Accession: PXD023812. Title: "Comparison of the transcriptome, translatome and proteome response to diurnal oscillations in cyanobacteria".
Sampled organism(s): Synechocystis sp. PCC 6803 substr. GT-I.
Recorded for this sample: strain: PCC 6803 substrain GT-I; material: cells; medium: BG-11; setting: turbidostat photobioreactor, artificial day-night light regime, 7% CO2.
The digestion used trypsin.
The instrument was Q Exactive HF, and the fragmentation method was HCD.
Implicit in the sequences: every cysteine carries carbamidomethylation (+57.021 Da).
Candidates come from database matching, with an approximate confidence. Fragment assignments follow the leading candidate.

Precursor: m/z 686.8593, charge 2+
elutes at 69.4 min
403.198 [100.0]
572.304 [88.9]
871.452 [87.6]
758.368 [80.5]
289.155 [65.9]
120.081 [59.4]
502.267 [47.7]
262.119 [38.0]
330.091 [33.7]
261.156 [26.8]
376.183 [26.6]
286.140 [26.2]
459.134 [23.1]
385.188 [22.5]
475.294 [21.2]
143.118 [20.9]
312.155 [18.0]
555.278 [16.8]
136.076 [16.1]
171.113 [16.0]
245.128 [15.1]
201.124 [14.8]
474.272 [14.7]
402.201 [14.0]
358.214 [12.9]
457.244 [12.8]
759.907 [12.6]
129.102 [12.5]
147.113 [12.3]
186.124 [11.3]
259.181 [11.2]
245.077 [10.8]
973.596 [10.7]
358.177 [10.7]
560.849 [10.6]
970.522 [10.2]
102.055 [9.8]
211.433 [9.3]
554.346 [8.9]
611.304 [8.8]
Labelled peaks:
  403.198 b(3)
  572.304 y(5)
  871.452 y(8)
  758.368 y(7)
  289.155 b(2)
  120.081 immonium F
  502.267 b(4)
  262.119 int. FN
  261.156 y(2)
  376.183 y(3)
  385.188 b(3)-H2O
  143.118 int. LG-CO
  312.155 int. PVD
  555.278 y(5)-NH3
  171.113 int. LG
  474.272 a(4)
  457.244 y(4)-H2O
  129.102 y(1)-H2O
  147.113 y(1)
  358.177 y(3)-H2O
  970.522 y(9)
  102.055 immonium E
Proposed peptide: [+27.9949]-IFNVLGEPVDNK, strong
Calculated monoisotopic mass: 1371.7034 Da
Mass error: +0.4 ppm
Matched intensity: 75%
Bond coverage: 8 of 11
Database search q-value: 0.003
Measured neutral mass: 1371.704 Da
Stretches of unproven order: I1-F2, G6-E7, P8-V9